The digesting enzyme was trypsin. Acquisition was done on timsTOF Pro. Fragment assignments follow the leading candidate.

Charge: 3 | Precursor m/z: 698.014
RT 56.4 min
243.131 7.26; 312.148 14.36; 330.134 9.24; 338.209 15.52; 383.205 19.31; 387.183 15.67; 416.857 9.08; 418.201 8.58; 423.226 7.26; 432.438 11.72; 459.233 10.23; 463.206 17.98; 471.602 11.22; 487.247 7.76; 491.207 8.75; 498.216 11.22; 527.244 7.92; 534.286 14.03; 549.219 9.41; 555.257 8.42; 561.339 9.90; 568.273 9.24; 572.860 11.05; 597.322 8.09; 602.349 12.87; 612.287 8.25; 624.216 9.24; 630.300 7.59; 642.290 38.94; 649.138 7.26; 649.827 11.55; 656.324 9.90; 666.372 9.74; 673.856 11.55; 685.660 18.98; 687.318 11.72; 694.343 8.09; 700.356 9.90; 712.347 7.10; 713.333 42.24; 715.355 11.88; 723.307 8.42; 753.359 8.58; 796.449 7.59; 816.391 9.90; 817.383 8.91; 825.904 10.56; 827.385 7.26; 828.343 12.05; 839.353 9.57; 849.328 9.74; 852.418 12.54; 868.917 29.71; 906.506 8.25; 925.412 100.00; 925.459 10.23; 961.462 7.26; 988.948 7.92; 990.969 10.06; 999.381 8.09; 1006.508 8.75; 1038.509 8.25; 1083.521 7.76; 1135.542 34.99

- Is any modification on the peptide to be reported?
  No, nothing to report.

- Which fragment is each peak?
  * 418.20 = y3
* 555.26 = y4
* 642.29 = y5
* 713.33 = y6
* 828.34 = y7
* 925.41 = y8
* 463.21 = y8++
* 1038.51 = y9
* 1135.54 = y10
* 568.27 = y10++
* 868.92 = y16++
* 925.46 = y17++
* 243.13 = b2
* 816.39 = y15-H2O++
* 338.21 = b3-H2O
* 712.35 = b7-NH3
* 387.18 = int TGLD

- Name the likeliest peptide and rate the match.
  ELISQTGLDPIPDASHNER 99%

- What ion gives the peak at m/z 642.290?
  mz=642.290; ion=y5; description=the last 5 residues (SHNER), charge 1+

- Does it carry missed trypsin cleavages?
  No site was missed.